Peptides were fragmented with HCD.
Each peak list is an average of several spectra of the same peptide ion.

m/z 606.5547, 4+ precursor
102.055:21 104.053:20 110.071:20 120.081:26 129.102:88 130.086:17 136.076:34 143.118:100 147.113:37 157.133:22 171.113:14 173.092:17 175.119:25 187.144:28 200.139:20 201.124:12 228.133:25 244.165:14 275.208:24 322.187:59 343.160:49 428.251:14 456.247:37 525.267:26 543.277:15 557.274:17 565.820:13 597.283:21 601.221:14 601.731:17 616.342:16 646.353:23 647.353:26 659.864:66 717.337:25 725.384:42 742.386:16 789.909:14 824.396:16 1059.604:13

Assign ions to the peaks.
102.06 = imm(E), 104.05 = imm(M), 129.10 = y1-H2O, 130.09 = y1-NH3, 143.12 = a1, 147.11 = y1, 171.11 = b1, 173.09 = int TA, 200.14 = a2, 201.12 = int IS, 228.13 = b2, 275.21 = y2, 343.16 = b3, 428.25 = a4, 456.25 = b4, 525.27 = b5-H2O, 543.28 = b5, 565.82 = y10++, 616.34 = y11++, 659.86 = y12++, 725.38 = y13++, 789.91 = y14++, 1059.60 = y9

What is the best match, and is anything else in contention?
[Carbamidomethyl]-IGDISTSNEMSTADAKEDLIKK (confidence 98%)

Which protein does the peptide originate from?
Uncharacterized protein YahO (yahO, P75694), residues 40 to 61.